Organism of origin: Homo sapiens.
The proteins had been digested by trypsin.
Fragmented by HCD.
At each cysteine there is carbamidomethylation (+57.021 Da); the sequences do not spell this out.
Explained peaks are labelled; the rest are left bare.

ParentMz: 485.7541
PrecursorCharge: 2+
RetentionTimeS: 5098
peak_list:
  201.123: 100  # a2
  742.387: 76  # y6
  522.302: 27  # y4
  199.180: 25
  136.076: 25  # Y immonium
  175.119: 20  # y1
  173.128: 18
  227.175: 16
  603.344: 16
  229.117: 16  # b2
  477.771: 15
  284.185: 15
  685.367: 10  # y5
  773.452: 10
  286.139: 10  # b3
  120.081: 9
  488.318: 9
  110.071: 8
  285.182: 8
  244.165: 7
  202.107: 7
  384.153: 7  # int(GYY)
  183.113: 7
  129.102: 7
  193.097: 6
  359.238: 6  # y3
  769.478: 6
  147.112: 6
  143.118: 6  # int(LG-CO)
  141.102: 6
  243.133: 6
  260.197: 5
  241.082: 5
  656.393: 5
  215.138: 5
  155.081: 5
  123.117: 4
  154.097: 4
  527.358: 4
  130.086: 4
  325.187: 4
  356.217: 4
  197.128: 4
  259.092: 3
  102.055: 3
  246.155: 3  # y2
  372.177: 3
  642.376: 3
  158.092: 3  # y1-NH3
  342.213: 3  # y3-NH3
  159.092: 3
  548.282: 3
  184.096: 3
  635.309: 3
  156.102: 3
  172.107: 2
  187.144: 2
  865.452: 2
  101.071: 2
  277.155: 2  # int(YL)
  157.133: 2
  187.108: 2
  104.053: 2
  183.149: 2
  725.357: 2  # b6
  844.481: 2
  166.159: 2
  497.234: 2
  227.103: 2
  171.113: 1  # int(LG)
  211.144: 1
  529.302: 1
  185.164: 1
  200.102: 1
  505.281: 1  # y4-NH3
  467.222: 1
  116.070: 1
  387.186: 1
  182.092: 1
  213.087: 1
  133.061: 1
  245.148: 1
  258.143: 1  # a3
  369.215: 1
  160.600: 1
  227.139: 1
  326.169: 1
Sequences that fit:
- DLGYYLAR, 99%
Mods: none
Explained intensity: 49%
Bonds covered: 6 of 7
Protein match: NACHT domain- and WD repeat-containing protein 1 (NWD1, Q149M9)
Protein's organism: Homo sapiens
Measured neutral mass: 969.494 Da